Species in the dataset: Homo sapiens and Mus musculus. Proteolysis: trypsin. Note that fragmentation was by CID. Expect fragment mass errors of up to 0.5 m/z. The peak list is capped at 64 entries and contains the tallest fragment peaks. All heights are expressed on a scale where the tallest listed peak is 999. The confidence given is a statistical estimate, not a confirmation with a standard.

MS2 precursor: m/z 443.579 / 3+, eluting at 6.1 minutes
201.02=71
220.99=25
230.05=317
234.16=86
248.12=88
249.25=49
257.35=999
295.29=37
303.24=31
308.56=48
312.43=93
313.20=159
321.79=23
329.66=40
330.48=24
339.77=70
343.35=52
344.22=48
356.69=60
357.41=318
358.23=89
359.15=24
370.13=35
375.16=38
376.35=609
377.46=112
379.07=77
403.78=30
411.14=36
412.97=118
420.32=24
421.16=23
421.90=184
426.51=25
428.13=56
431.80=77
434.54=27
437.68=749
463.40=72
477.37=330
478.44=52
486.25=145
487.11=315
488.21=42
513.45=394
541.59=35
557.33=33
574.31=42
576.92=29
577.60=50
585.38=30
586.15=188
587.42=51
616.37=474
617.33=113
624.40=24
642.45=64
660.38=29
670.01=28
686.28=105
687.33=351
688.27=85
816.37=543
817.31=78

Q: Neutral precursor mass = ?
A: The value is 1327.715 Da, the product of (m/z − 1.00728) and 3.

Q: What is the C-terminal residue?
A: Lysine (K).

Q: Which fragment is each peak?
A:
257.35 → y2++
357.41 → y4++
376.35 → y1+
377.46 → y1+ M+1
412.97 → y5-H2O++
421.90 → y5++
437.68 → p-H2O+++
477.37 → b6++
486.25 → y6++
487.11 → b2+
488.21 → b2+ M+1
513.45 → y2+
616.37 → b3+
617.33 → b3+ M+1
624.40 → y3-H2O+
642.45 → y3+
687.33 → b4+
688.27 → b4+ M+1
816.37 → b5+
817.31 → b5+ M+1

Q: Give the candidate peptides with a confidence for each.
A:
* [+229.1629]-QEEAEHK[+229.1629]	0.99

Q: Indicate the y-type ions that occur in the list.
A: y1, y2, y3, y4, y5 and y6.

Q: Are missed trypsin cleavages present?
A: No, none.